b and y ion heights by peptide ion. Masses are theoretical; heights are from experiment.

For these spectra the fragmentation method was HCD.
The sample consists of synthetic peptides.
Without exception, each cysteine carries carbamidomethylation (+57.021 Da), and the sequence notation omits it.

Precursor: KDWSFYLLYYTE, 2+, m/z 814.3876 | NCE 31
• 1379.67,12 = b10
• 1216.60,40 = b9
• 1053.54,50 = b8
• 940.46,36 = b7
• 827.37,18 = b6
• 664.31,9 = b5
• 575.23,3 = y4
• 527.27,6 = b8++
• 517.24,7 = b4
• 470.73,5 = b7++
• 430.21,4 = b3
• 414.19,3 = b6++
• 412.17,17 = y3
• 249.11,100 = y2
• 244.13,4 = b2
• 148.06,34 = y1

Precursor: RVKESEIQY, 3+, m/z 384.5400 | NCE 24
• 842.47,5 = b7
• 729.39,17 = b6
• 600.35,2 = b5
• 513.31,7 = b4
• 485.77,42 = b8++
• 421.74,100 = b7++
• 384.27,59 = b3
• 365.20,20 = b6++
• 310.14,2 = y2
• 300.68,3 = b5++
• 256.18,6 = b2
• 182.08,84 = y1

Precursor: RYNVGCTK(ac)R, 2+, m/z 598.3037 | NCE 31
• 1039.50,30 = y8
• 1021.49,19 = b8
• 876.44,15 = y7
• 851.38,18 = b7
• 762.39,8 = y6
• 750.34,8 = b6
• 663.32,16 = y5
• 606.30,3 = y4
• 590.30,100 = b5
• 533.28,10 = b4
• 446.27,3 = y3
• 434.21,6 = b3
• 345.22,4 = y2
• 320.17,3 = b2
• 175.12,33 = y1

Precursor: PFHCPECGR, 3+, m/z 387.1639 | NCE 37
• 778.30,28 = y6
• 618.27,79 = y5
• 542.22,10 = b4
• 521.21,45 = y4
• 392.17,82 = y3
• 382.19,39 = b3
• 309.64,3 = y5++
• 271.61,3 = b4++
• 232.14,31 = y2
• 191.60,10 = b3++
• 175.12,100 = y1

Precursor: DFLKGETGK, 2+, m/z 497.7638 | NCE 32
• 732.43,71 = y7
• 690.35,11 = b6
• 619.34,100 = y6
• 561.30,5 = b5
• 491.25,97 = y5
• 440.25,30 = y8++
• 434.22,6 = y4
• 376.19,6 = b3
• 366.72,23 = y7++
• 310.17,12 = y6++
• 305.18,32 = y3
• 263.10,69 = b2
• 204.13,19 = y2
• 147.11,17 = y1

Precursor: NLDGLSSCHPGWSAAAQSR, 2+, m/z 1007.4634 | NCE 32
• 1501.66,3 = y14
• 1414.63,3 = y13
• 1167.57,11 = y11
• 1030.51,100 = y10
• 984.42,26 = b9
• 933.45,11 = y9
• 893.90,11 = y17++
• 876.43,3 = y8
• 836.39,29 = y16++
• 751.33,13 = y14++
• 707.82,3 = y13++
• 690.35,16 = y7
• 603.32,8 = y6
• 532.28,11 = y5
• 513.27,3 = b5
• 461.25,8 = y4
• 400.18,11 = b4
• 228.13,5 = b2
• 175.12,8 = y1

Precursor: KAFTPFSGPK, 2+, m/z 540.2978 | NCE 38
• 951.49,32 = y9
• 933.48,4 = b9
• 880.46,30 = y8
• 836.43,4 = b8
• 733.39,25 = y7
• 632.34,100 = y6
• 535.29,12 = y5
• 448.26,5 = b4
• 388.22,47 = y4
• 347.21,4 = b3
• 316.67,3 = y6++
• 301.19,41 = y3
• 244.17,34 = y2
• 200.14,8 = b2
• 147.11,29 = y1